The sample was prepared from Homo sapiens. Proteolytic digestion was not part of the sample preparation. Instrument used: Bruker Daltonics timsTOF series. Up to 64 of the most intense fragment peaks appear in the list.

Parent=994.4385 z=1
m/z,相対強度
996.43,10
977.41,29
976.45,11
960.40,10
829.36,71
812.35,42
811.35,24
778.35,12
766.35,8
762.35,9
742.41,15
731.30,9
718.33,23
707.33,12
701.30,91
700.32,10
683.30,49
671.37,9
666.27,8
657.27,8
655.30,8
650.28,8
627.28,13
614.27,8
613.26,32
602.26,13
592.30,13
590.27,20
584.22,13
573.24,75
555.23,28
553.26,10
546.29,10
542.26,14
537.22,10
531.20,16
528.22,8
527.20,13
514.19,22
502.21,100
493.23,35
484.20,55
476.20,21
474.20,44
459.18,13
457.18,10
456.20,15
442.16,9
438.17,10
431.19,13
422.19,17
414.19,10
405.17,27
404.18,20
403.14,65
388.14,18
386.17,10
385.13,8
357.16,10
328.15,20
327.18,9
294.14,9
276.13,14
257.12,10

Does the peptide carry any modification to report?
No, none to report.

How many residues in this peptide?
Residue count: 9.

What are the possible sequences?
SEADVAQQF (99%)

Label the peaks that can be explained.
257.12 internal-QQ, 276.13 y2-H2O, 294.14 y2, 328.15 internal-AQQ, 385.13 b4-H2O, 403.14 b4, 422.19 y3, 476.20 y4-NH3, 484.20 b5-H2O, 493.23 y4, 502.21 b5, 555.23 b6-H2O, 573.24 b6, 592.30 y5, 683.30 b7-H2O, 701.30 b7, 707.33 y6, 778.35 y7, 811.35 b8-H2O, 812.35 b8-NH3, 829.36 b8, 976.45 precursor-H2O, 977.41 precursor-NH3

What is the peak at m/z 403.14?
m/z 403.14 represents b4, namely the first 4 residues (SEAD), charge 1+.